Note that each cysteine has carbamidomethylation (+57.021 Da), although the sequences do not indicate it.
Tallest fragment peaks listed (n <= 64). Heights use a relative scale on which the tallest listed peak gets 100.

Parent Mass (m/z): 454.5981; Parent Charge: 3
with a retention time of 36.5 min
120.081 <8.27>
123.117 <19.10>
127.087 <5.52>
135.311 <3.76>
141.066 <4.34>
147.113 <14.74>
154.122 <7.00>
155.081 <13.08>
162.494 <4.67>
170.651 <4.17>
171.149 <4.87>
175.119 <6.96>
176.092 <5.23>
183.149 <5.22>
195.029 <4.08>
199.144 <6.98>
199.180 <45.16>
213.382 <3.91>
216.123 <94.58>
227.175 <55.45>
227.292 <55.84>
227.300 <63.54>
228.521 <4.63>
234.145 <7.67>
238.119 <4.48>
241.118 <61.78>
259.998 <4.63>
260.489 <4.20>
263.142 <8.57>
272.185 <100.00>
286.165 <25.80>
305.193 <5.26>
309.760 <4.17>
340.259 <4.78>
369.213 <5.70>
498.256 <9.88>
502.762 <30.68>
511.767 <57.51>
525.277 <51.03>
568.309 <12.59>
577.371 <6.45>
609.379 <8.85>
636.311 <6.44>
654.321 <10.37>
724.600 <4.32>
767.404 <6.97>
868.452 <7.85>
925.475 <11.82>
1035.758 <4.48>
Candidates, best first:
- ILIPGTLEPGHSK, probability 0.99
Chemical formula: C62H104N16O18
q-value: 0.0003
Species: Homo sapiens
Measured neutral mass: 1360.772 Da
Assigned peaks:
ion	m/z
y1	147.113
a2	199.180
b2	227.175
y2	234.145
y5 2+	263.142
b3	340.259
internal IPGT	369.213
internal PGTLE	498.256
y10-H2O 2+	502.762
y10 2+	511.767
y5	525.277
y11 2+	568.309
b6-H2O	577.371
y6-H2O	636.311
y6	654.321
y7	767.404
y8	868.452
y9	925.475

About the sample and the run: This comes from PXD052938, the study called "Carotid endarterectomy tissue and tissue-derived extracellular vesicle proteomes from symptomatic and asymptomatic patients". Organism(s): Homo sapiens. Proteolysis: trypsin. MS/MS on Orbitrap Exploris 480, fragmentation by HCD.